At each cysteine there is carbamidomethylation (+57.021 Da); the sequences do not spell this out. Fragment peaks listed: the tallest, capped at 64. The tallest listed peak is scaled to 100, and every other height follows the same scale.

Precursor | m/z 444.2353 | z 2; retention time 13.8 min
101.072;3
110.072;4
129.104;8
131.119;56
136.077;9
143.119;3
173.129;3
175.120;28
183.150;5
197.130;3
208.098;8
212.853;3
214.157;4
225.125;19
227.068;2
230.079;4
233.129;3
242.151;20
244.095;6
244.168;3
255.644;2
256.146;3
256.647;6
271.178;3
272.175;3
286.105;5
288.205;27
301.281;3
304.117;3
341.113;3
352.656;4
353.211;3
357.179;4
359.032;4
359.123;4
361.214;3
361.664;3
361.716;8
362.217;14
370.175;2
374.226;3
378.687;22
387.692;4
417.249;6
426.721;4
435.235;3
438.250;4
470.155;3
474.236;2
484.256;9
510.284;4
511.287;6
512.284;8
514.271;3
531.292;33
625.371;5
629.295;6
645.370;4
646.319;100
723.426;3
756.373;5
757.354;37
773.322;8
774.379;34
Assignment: LQDNELR (confidence 0.99)
Mods: none | Molecular formula: C36H62N12O14 | Intensity explained: 60% | Bonds covered: 6 of 6 | Neutral mass: 886.456 Da | Stretches of unproven order: none
Annotated peaks:
mz,ion
175.120,y1 +R
288.205,y2 +L
417.249,y3 +E
531.292,y4 +N
646.319,y5 +D
774.379,y6 +Q
387.692,y6^2
242.151,b2 +LQ
357.179,b3 +D
271.178,y2-NH3
629.295,y5-NH3
756.373,y6-H2O
757.354,y6-NH3
378.687,y6-H2O^2
225.125,b2-NH3
214.157,a2
230.079,internal-DN
244.095,internal-QD
341.113,internal-DNE-H2O
359.123,internal-DNE
101.072,immonium Q

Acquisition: Source species: Homo sapiens. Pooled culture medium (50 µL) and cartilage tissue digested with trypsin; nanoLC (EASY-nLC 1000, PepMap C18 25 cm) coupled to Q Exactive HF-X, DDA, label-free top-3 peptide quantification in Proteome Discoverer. Sample conditions: material: explant culture medium; clinical group: normal (Collins grade 0-1); treatment: mechanical injury + TNF-alpha/IL-6/sIL-6R; dose: 60% strain impact; 25 ng/mL TNF-alpha + 50 ng/mL IL-6 + 250 ng/mL sIL-6R; time: pooled medium days 3-21; medium: low-glucose phenol red-free DMEM. The protease used was trypsin. Instrument and fragmentation method: Q Exactive HF-X, HCD.